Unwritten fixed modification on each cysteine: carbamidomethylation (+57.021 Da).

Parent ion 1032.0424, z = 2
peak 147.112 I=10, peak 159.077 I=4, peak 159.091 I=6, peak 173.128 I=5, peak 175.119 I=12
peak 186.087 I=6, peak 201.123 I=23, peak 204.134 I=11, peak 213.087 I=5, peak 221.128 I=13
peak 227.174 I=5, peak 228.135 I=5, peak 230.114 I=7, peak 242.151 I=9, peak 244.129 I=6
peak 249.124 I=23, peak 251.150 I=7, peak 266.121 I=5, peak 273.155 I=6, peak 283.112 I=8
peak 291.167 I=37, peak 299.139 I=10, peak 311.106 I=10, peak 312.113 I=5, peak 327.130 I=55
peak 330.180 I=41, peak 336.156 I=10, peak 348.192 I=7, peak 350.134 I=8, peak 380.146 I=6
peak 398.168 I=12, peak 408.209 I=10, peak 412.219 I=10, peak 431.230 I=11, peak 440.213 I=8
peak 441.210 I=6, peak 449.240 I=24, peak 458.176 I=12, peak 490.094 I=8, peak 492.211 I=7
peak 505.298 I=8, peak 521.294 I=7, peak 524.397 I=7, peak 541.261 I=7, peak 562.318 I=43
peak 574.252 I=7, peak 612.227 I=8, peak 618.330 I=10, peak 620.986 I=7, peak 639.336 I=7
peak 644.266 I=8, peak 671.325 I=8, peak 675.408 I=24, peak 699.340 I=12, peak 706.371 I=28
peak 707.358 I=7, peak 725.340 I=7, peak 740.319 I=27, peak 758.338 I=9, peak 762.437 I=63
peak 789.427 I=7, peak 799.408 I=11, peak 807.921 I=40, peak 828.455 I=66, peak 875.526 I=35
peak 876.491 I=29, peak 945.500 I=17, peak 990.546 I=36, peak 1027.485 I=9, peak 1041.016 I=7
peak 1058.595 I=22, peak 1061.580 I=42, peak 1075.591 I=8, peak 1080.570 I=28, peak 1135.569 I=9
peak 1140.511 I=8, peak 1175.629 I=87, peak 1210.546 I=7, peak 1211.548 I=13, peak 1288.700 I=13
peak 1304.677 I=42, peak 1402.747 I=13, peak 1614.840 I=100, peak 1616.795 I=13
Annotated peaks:
147.11: y1
204.13: y2
291.17: y3
505.30: y5
562.32: y6
675.41: y7
762.44: y8
875.53: y9
990.55: y10
1061.58: y11
1175.63: y12
1288.70: y13
1402.75: y14
1614.84: y16
807.92: y16 2+
201.12: b2
348.19: b3
449.24: b4
273.16: y3-H2O
799.41: y16-NH3 2+
330.18: b3-H2O
431.23: b4-H2O
758.34: b7-NH3
173.13: a2
159.08: internal GT
186.09: internal NA
213.09: internal PD
221.13: internal FT-CO
228.14: internal NI
249.12: internal FT
327.13: internal PDN
336.16: internal SFT
440.21: internal PDNI
Best candidate: LSFTPDNINADISLGTLSGK
Probability: 90%
Modified residues: none
Molecular formula: C90H147N23O32
Intensity explained: 57%
Source protein: Protease 7 (ompT, P58603)
Position in protein: 25-44
Organism: Escherichia coli
Observed mass: 2062.070 Da
Termini: one end was not made by the enzyme

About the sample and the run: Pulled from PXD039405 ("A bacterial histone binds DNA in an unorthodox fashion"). Whole cell extracts or sucrose-gradient fractions digested with LysC/trypsin (iST PreOmics kit); nano-LC C18 with DMSO/formic acid gradients; data-dependent positive mode on Q Exactive (HCD) or LTQ Orbitrap Velos (CID); MaxQuant label-free quantification. Conditions of this sample: organism: Bdellovibrio bacteriovorus; material: cells; extract: whole cell extract; method: Q Exactive, HCD, 120 min gradient. The digesting enzyme was trypsin. Precursor fragmentation: HCD.